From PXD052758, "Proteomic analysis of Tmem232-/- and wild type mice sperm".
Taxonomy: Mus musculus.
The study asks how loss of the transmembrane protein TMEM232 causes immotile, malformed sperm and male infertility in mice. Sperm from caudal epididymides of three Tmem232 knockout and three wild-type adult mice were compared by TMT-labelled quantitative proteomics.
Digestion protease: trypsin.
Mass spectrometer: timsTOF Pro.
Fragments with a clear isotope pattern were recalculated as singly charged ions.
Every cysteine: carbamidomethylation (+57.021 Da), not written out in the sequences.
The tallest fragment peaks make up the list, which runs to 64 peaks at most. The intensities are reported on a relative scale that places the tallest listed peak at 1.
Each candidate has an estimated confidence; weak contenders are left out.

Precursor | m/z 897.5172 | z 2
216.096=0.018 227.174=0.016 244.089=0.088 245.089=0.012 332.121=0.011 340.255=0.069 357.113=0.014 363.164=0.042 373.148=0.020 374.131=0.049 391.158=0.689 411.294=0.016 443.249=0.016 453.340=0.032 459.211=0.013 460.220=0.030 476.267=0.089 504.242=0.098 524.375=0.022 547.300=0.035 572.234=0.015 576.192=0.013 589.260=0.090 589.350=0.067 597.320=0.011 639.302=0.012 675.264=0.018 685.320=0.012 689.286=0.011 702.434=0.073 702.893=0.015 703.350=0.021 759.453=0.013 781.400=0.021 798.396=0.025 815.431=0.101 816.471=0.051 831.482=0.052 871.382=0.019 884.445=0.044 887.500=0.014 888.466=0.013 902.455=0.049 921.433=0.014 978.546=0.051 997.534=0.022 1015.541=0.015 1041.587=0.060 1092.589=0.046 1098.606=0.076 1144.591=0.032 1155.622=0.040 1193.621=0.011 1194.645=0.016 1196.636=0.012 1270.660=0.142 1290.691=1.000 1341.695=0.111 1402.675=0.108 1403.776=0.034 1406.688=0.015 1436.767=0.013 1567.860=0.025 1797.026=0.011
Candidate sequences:
- LIILAN[Deamidated]GGPQGLVQIMR (99%)
Calculated mass: 1793.0233 Da
Mass error: -1.9 ppm
Bonds covered: 10 of 16
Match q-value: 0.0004
From protein: Junction plakoglobin (Jup, Q02257)
Position in protein: 304-320
Annotation:
mz,ion
227.174,b(2)+
340.255,b(3)+
453.340,b(4)+
524.375,b(5)+
547.300,y(4)+
759.453,y(6)+
816.471,y(7)+
978.546,b(10)+
1041.587,y(9)+
1098.606,y(10)+
1155.622,y(11)+
1270.660,y(12)+
1341.695,y(13)+
1567.860,y(15)+